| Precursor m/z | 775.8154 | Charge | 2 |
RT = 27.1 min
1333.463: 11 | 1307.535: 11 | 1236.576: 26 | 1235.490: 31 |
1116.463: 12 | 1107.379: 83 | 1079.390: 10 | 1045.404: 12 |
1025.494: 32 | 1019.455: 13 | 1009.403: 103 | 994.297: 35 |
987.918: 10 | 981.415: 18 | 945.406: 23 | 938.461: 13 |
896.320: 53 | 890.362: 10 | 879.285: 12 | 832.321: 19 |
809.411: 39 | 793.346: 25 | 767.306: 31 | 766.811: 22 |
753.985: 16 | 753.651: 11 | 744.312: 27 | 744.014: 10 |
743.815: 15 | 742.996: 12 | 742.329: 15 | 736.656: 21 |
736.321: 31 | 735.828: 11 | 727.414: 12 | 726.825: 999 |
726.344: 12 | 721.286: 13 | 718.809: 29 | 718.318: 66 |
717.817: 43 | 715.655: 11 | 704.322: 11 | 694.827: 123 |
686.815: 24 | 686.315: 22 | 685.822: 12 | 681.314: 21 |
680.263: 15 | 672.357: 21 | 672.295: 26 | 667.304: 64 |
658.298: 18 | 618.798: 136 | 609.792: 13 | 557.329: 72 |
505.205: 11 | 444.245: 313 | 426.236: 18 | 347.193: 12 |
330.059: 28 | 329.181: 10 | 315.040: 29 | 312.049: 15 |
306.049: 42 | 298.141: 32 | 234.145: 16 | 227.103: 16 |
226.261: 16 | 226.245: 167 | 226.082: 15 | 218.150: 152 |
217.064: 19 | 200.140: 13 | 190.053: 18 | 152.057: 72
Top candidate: M[+15.9949]S[+79.9663]PNSEHDIPEAK
Confidence: 0.99
Mods: oxidation on M1 and phosphorylation on S2 | Molecular formula: C60H96N17O27PS | Error: +2.7 ppm | Intensity explained: 67% | Bond coverage: 9 of 12 | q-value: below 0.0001 | Stretches of unproven order: M1-S2, P3-N4, A12-K13
Matched peaks: y2 (218.150), y3 (347.193), y4 (444.245), y5 (557.329), y6 (672.357), y7 (809.411), y8 (938.461), y9 (1025.494), y11 (1236.576), y11^2 (618.798), b2 (315.040), b8 (994.297), b9 (1107.379), b11 (1333.463), y2-H2O (200.140), y3-H2O (329.181), y4-H2O (426.236), y11-H2O^2 (609.792), b2-H3PO4 (217.064), b8-H3PO4 (896.320), b9-H3PO4 (1009.403), b9-H3PO4^2 (505.205), b11-H3PO4 (1235.490), a9 (1079.390), p-H3PO4^2 (726.825), p-CH4SO^2 (743.815), p-H2O^2 (766.811), p-NH3^2 (767.306), int PE (227.103), int PEA (298.141), int PNSEHD (680.263), p-CH4SO^2 M+1 (744.312)

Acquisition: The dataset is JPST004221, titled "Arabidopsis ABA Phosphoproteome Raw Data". Origin (species): Arabidopsis thaliana. Recorded for this sample: strain: Col-0; genotype: wild type; material: shoot; treatment: abscisic acid (ABA); dose: 50 µM; time: 90 min; extract: phosphopeptide enrichment (HAMMOC). Cleaved with trypsin. Recorded with HCD fragmentation (instrument: Q Exactive).